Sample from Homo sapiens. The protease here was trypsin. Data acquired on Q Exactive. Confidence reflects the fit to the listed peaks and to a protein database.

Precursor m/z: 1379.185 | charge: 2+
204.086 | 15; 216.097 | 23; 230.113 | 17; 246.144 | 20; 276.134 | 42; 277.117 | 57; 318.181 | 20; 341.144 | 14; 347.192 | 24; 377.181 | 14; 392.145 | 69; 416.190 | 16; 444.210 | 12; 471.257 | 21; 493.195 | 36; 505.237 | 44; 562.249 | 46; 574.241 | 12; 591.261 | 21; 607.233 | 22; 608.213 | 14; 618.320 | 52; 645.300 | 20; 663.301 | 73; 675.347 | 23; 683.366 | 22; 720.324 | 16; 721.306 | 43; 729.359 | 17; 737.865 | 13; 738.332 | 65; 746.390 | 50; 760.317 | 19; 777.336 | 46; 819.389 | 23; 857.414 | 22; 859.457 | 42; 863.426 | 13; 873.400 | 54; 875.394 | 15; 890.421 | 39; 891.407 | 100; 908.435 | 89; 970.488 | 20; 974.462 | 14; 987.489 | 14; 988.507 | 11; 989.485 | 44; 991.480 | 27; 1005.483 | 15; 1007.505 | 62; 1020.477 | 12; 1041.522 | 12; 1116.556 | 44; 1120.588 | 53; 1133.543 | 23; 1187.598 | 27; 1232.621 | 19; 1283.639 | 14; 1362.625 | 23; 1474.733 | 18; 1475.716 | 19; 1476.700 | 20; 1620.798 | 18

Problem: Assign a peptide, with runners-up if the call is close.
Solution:
#1 FQSAAIGALQEASEAYLVGLFEDTNL, almost certain, 98%

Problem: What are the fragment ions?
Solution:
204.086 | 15 none; 216.097 | 23 int QS; 230.113 | 17 int SAA; 246.144 | 20 y2; 276.134 | 42 b2; 277.117 | 57 int FE; 318.181 | 20 int GLF; 341.144 | 14 none; 347.192 | 24 y3; 377.181 | 14 none; 392.145 | 69 int FED; 416.190 | 16 b4-H2O; 444.210 | 12 y4-H2O; 471.257 | 21 none; 493.195 | 36 int FEDT; 505.237 | 44 b5; 562.249 | 46 none; 574.241 | 12 y5-NH3; 591.261 | 21 y5; 607.233 | 22 none; 608.213 | 14 none; 618.320 | 52 b6; 645.300 | 20 none; 663.301 | 73 none; 675.347 | 23 b7; 683.366 | 22 none; 720.324 | 16 y6-H2O; 721.306 | 43 y6-NH3; 729.359 | 17 b8-NH3; 737.865 | 13 none; 738.332 | 65 y6; 746.390 | 50 b8; 760.317 | 19 none; 777.336 | 46 none; 819.389 | 23 none; 857.414 | 22 none; 859.457 | 42 b9; 863.426 | 13 none; 873.400 | 54 none; 875.394 | 15 none; 890.421 | 39 y8-H2O; 891.407 | 100 y8-NH3; 908.435 | 89 y8; 970.488 | 20 b10-NH3; 974.462 | 14 none; 987.489 | 14 none; 988.507 | 11 none; 989.485 | 44 y9-H2O; 991.480 | 27 none; 1005.483 | 15 none; 1007.505 | 62 y9; 1020.477 | 12 none; 1041.522 | 12 none; 1116.556 | 44 b11; 1120.588 | 53 y10; 1133.543 | 23 none; 1187.598 | 27 b12; 1232.621 | 19 none; 1283.639 | 14 y11; 1362.625 | 23 none; 1474.733 | 18 b15; 1475.716 | 19 none; 1476.700 | 20 none; 1620.798 | 18 none

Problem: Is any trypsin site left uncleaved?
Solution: Zero missed sites.

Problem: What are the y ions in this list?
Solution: y2, y3, y5, y6, y8, y9, y10 and y11.

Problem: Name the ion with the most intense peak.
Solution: m/z 891.407: y8-NH3, the last 8 residues (GLFEDTNL), charge 1+ after loss of ammonia.

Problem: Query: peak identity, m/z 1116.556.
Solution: The signal at m/z 1116.556 corresponds to b11, namely the first 11 residues (FQSAAIGALQE), charge 1+.